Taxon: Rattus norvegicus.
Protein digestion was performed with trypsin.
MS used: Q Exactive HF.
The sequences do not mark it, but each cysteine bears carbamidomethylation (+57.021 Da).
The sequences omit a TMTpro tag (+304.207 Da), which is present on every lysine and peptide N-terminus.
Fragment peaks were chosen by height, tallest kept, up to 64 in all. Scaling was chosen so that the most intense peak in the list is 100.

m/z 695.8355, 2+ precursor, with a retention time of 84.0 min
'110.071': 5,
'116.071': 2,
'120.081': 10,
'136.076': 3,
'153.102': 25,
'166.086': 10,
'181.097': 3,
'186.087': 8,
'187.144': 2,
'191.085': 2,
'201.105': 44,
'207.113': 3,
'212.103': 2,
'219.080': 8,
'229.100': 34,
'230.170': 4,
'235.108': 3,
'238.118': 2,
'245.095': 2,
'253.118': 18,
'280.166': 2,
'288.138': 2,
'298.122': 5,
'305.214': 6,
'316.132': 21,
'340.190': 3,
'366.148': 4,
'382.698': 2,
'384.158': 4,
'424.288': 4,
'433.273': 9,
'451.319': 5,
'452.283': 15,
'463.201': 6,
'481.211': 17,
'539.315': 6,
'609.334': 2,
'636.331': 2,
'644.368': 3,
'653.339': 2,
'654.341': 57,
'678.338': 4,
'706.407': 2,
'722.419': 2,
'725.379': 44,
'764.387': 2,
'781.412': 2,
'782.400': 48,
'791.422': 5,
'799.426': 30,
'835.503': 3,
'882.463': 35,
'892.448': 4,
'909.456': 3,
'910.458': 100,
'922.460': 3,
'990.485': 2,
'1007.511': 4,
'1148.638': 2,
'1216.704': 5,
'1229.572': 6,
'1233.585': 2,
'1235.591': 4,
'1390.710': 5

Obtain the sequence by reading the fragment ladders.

The precursor appears at m/z 695.8355 with charge 2+; its neutral mass is 1389.656 Da.

With water plus a proton (19.018) as the starting point, the y ladder from the C-terminus reads:
y1 166.086: +147.068 = F
y2 253.118: +87.032 = S
y3 384.158: +131.040 = M
y4 481.211: +97.053 = P
Step from the final y ion to the whole peptide (MH+): 909.45 = a stretch that the mass alone does not identify

b ladder as read from the N-terminus, with a proton (1.007) as the base:
b1 452.283: +451.276 = F with the terminal +304.21
b2 539.315: +87.032 = S
b3 654.341: +115.026 = D
b4 725.379: +71.038 = A
b5 782.400: +57.021 = G
b6 910.458: +128.058 = Q
b7 1007.511: +97.053 = P
Beyond the last b ion, up to the whole peptide (MH+, less water): 365.14 = a stretch that the mass alone does not identify

The matched sequence, FSDAGQPMSF, has a theoretical mass of 1389.656 Da.

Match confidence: very high, 99%
Assigned peaks: 166.09 [y1] | 253.12 [y2] | 384.16 [y3] | 481.21 [y4] | 452.28 [b1] | 539.32 [b2] | 654.34 [b3] | 725.38 [b4] | 782.40 [b5] | 910.46 [b6] | 1007.51 [b7] | 235.11 [y2-H2O] | 366.15 [y3-H2O] | 463.20 [y4-H2O] | 636.33 [b3-H2O] | 764.39 [b5-H2O] | 892.45 [b6-H2O] | 990.49 [b7-NH3] | 424.29 [a1] | 882.46 [a6] | 186.09 [internal-GQ] | 191.09 [internal-MS-CO] | 201.11 [internal-PM-CO] | 219.08 [internal-MS] | 229.10 [internal-PM] | 298.12 [internal-PMS-H2O] | 316.13 [internal-PMS] | 120.08 [F immonium] | 305.21 [intact tag]